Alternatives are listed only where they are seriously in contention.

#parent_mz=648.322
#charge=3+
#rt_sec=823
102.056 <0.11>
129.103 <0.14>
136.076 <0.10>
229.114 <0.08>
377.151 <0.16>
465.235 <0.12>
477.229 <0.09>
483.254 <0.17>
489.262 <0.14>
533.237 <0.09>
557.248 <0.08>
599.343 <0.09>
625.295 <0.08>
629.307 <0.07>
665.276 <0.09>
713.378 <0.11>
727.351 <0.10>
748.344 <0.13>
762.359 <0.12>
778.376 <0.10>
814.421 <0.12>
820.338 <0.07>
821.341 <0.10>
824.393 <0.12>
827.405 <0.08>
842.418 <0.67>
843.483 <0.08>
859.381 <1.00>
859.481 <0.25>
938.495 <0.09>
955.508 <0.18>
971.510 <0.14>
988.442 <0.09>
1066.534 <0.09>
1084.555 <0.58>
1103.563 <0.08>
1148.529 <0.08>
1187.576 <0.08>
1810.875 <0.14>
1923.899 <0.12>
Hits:
  KEVELNELEPEKQPM[Oxidation]N (confidence 98%)
Modifications: oxidation on M15; Chemical formula: C82H135N21O31S; From protein: Amino acid transporter heavy chain SLC3A2 (SLC3A2, P08195); Species: Homo sapiens; Measured neutral mass: 1941.944 Da; Order taken from the database: K1-L5, E11-Q13, P14-M15
Marked peaks:
| m/z | ion |
|---|---|
| 377.151 | y3 |
| 762.359 | y6 |
| 859.381 | y7 |
| 988.442 | y8 |
| 599.343 | b5 |
| 713.378 | b6 |
| 842.418 | b7 |
| 955.508 | b8 |
| 1084.555 | b9 |
| 1810.875 | b15 |
| 824.393 | b7-18 |
| 938.495 | b8-17 |
| 1066.534 | b9-18 |
| 814.421 | a7 |
| 229.114 | internal-EV |
| 483.254 | internal-PEKQ |
| 727.351 | internal-PEKQPM[Oxidation] |
| 102.056 | E immonium |

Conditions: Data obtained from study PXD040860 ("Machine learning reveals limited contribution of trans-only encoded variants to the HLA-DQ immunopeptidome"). The sample was taken from Homo sapiens. Digestion protocol: none (no protease). Instrument | TripleTOF 5600.